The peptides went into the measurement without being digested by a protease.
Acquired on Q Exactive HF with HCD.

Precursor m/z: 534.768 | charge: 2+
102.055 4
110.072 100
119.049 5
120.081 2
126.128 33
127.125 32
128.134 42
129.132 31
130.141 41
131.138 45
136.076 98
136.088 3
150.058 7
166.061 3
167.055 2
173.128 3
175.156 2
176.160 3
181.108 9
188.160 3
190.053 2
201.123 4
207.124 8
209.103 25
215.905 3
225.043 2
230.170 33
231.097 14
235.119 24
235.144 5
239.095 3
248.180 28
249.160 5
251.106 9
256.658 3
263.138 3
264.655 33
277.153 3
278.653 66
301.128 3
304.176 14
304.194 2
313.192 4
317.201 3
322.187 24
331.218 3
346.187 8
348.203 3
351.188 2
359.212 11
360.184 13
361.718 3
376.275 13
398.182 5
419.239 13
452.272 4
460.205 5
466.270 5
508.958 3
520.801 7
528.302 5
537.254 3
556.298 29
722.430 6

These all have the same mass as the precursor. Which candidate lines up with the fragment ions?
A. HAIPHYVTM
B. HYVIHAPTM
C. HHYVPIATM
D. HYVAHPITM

Candidate A: HAIPHYVTM.

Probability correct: 98%
Ions assigned:
110.072,immonium H
136.076,immonium Y
278.653,b5^2
556.298,b5
209.103,b2
235.119,internal PH
322.187,b3
304.176,b3-H2O
419.239,b4
360.184,b6^2
251.106,y2
181.108,a2
207.124,internal PH-CO
150.058,y1
235.144,internal YV-CO
398.182,internal PHY
528.302,a5
201.123,internal VT
173.128,internal VT-CO
301.128,internal HY
348.203,internal IPH
263.138,internal YV